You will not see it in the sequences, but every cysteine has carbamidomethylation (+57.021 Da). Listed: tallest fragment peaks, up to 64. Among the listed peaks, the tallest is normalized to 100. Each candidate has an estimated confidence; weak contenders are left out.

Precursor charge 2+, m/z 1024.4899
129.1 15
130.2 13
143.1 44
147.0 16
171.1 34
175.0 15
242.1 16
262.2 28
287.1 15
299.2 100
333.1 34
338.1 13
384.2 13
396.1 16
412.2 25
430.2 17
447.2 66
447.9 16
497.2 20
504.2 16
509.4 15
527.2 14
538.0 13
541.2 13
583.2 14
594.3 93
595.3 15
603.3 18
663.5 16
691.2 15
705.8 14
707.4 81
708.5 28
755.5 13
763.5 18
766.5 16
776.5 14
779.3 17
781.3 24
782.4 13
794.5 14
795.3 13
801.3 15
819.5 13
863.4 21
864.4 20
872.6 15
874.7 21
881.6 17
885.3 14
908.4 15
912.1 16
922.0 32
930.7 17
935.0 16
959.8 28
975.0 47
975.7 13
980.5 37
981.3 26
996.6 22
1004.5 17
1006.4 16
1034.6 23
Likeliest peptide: GIQLNGNDSDGNGVLFNAN[Deamidated]K [98%]
Modified residues: deamidation on N19
Monoisotopic mass: 2046.9607 Da
Mass error: +2.2 ppm
Explained intensity: 46%
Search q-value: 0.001
Measured neutral mass: 2046.965 Da
Order not fixed by the main ion series: G1-I2, N5-G6, N7-D10, G11-N12, G13-V14
Labelled peaks: {"299.2": "b3+", "594.3": "y5+", "707.4": "y6+", "447.2": "y4+", "143.1": "a2+", "333.1": "y3+", "171.1": "b2+", "262.2": "y2+", "708.5": "y6+ isotope", "412.2": "b4+", "1034.6": "y10+", "863.4": "y8+", "430.2": "y4-NH3+", "147.0": "y1+", "595.3": "y5+ isotope", "129.1": "y1-H2O+", "509.4": "b5-NH3+", "583.2": "b6+", "794.5": "b8-H2O+"}

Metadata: The study's record names Rhizobium sp. Leaf68 and Sphingomonas sp. Leaf257. Cell pellets lysed in urea with sonication, reduced, alkylated, trypsin digested, C18 desalted; analysed by nanoUPLC on Orbitrap Fusion Tribrid, 3% ACN/0.1% FA resolubilization. Proteins were digested with trypsin. For these measurements the instrument was Orbitrap Fusion and fragmentation was done by HCD. Expect fragment mass errors of up to 0.5 m/z.